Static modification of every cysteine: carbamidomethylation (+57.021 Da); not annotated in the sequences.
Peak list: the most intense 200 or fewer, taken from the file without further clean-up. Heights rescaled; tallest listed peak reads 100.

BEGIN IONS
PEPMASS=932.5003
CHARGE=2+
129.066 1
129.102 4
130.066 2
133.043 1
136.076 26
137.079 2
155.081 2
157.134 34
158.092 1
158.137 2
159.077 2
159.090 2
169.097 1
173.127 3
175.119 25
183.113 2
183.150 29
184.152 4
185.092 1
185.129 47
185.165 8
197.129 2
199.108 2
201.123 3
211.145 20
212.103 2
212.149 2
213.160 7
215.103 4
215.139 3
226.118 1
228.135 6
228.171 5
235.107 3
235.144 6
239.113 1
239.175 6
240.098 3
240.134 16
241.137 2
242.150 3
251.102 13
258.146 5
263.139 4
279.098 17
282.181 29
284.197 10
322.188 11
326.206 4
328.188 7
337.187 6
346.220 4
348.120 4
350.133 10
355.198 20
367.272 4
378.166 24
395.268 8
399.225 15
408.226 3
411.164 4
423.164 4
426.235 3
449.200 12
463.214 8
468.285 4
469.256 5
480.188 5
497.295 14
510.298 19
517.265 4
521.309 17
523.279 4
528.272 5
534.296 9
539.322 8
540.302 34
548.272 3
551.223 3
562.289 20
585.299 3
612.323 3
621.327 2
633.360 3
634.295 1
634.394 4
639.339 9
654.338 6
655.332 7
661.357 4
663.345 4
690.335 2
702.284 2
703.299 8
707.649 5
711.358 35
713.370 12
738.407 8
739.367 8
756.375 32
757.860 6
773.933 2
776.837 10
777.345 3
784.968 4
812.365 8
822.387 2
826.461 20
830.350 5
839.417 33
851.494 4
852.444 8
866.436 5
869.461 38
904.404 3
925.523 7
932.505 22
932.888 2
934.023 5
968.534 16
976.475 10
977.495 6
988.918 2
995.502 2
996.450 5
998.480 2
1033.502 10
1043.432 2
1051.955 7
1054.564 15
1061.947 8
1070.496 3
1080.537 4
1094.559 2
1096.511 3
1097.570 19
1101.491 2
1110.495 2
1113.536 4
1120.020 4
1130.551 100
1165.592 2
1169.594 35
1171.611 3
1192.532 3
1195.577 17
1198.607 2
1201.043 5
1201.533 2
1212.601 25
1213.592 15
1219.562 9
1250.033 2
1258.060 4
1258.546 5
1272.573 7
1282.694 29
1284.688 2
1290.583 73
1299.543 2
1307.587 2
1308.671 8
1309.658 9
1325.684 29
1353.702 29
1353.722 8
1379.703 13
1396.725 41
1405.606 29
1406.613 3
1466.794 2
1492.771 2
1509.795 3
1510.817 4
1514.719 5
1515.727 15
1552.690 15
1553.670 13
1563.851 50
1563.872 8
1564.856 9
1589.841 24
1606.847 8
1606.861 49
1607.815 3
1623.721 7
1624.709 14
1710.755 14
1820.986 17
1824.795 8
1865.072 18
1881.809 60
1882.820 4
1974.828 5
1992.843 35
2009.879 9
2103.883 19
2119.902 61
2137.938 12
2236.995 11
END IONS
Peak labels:
158.092	y1-17
175.119	y1
240.134	b3-18
241.137	b3-18 M+1
258.146	b3
282.181	PIA internal
337.187	b4-18
346.220	y2
355.198	b4
395.268	LPIA internal
411.164	TDGH internal
468.285	b5
510.298	PIALD internal
521.309	b6-18
523.279	y4-17
539.322	b6
540.302	y4
634.394	b7-18
639.339	PIALDE internal
654.338	y11-18^2
655.332	y5
663.345	y11^2
756.375	y6
852.444	y7-17
869.461	y7
932.505	precursor^2
968.534	y8
1080.537	y9-17
1097.570	y9
1195.577	y10-17
1212.601	y10
1213.592	y10 M+1
1308.671	y11-17
1309.658	y11-17 M+1
1325.684	y11
1379.703	y12-17
1396.725	y12
1492.771	y13-17
1509.795	y13
1510.817	y13 M+1
1589.841	y14-17
1606.861	y14
ID: GSLPIALDEVITDGHK[+43.0058]R
Reliability: 85%
Other possibilities: something unlisted (15%)
Molecular formula: C80H134N24O27 | Matched intensity: 28% | Bond coverage: 13 of 16 | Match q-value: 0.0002

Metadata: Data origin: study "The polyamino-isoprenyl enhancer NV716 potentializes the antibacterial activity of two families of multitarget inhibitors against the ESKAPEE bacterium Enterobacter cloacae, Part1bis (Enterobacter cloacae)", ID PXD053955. Sample organism: Enterobacter cloacae. Sample conditions: strain: ATCC 23355; material: cell lysate; extract: streptavidin enrichment of click-labelled proteins. Digestion enzyme: trypsin. Run on Q Exactive Plus. Fragment m/z values are singly charged equivalents where a charge could be assigned, and as recorded otherwise.